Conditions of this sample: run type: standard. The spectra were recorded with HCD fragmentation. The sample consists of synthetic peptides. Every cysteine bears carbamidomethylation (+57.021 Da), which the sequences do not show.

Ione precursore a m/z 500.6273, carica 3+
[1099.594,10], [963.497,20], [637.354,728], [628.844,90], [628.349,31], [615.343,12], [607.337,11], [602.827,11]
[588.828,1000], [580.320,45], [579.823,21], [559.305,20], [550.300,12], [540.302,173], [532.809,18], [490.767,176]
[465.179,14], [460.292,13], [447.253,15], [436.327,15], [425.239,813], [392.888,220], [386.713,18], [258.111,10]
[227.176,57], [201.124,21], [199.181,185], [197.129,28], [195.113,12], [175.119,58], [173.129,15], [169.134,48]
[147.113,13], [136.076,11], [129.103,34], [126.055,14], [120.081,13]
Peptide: LLPPVSGGYRTALR - 0.99
Mods: none
Error: -1.3 ppm
Neutral mass: 1498.860 Da
Order taken from the database: G7-R10, T11-L13
Annotated peaks:
[1099.594,10] <n/a>, [963.497,20] <y9-NH3+>, [637.354,728] <y12++>, [628.844,90] <y12-NH3++>, [628.349,31] <y12-H2O++>, [615.343,12] <n/a>, [607.337,11] <n/a>, [602.827,11] <n/a>
[588.828,1000] <y11++>, [580.320,45] <y11-NH3++>, [579.823,21] <y11-H2O++>, [559.305,20] <n/a>, [550.300,12] <n/a>, [540.302,173] <y10++>, [532.809,18] <n/a>, [490.767,176] <y9++>
[465.179,14] <n/a>, [460.292,13] <y4+>, [447.253,15] <y8++>, [436.327,15] <n/a>, [425.239,813] <y12+++>, [392.888,220] <y11+++>, [386.713,18] <n/a>, [258.111,10] <n/a>
[227.176,57] <b2+>, [201.124,21] <n/a>, [199.181,185] <a2+>, [197.129,28] <int. PV>, [195.113,12] <int. PP>, [175.119,58] <y1+>, [173.129,15] <n/a>, [169.134,48] <int. PV-CO>
[147.113,13] <n/a>, [136.076,11] <immonium Y>, [129.103,34] <n/a>, [126.055,14] <n/a>, [120.081,13] <n/a>